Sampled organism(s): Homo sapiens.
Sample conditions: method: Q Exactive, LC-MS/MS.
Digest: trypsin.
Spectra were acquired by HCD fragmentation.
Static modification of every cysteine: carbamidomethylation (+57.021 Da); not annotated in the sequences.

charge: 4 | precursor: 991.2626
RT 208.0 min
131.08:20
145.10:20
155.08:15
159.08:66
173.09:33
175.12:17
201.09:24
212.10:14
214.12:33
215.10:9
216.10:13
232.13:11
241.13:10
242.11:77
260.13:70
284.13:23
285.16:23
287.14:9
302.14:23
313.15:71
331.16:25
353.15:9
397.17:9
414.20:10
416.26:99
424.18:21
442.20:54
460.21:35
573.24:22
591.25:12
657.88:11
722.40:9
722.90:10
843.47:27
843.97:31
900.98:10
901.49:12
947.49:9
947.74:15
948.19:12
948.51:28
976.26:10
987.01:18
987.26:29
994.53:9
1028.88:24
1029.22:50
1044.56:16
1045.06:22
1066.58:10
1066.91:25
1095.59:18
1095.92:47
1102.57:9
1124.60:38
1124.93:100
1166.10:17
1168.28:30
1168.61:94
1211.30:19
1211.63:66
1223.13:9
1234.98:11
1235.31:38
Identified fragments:
ion	m/z
y1	175.12
y4	416.26
y13^2	657.88
y14^2	722.40
y16^2	843.47
y17^2	900.98
y20^2	1044.56
y23^2	1166.10
y29^3	1028.88
y30^3	1066.58
y31^3	1095.59
y32^3	1124.60
y33^3	1168.28
y34^3	1211.30
y35^3	1234.98
b2	159.08
b3	260.13
b4	331.16
b5	460.21
b6	591.25
b3-H2O	242.11
b4-H2O	313.15
b5-H2O	442.20
b6-H2O	573.24
a2	131.08
a3	232.13
precursor-NH3^4	987.01
TA-CO internal	145.10
TA-H2O internal	155.08
TA internal	173.09
AE internal	201.09
VD internal	215.10
TAE-H2O internal	284.13
TAE internal	302.14
y14^2 isotope	722.90
y16^2 isotope	843.97
y17^2 isotope	901.49
precursor-NH3^4 isotope	987.26
y29^3 isotope	1029.22
y20^2 isotope	1045.06
y30^3 isotope	1066.91
y31^3 isotope	1095.92
y32^3 isotope	1124.93
y33^3 isotope	1168.61
y34^3 isotope	1211.63
y35^3 isotope	1235.31
First choice: TGTAEMSSILEERILGADTSVDLEETGRVLSIGDGIAR (confidence 90%)
Mods: none | Elemental formula: C165H281N47O63S | Backbone bonds with an ion: 16 of 37 | Protein: ATP synthase F(1) complex subunit alpha, mitochondrial (ATP5F1A, P25705) | Position in protein: 46-83 | Organism: Homo sapiens | Measured neutral mass: 3961.021 Da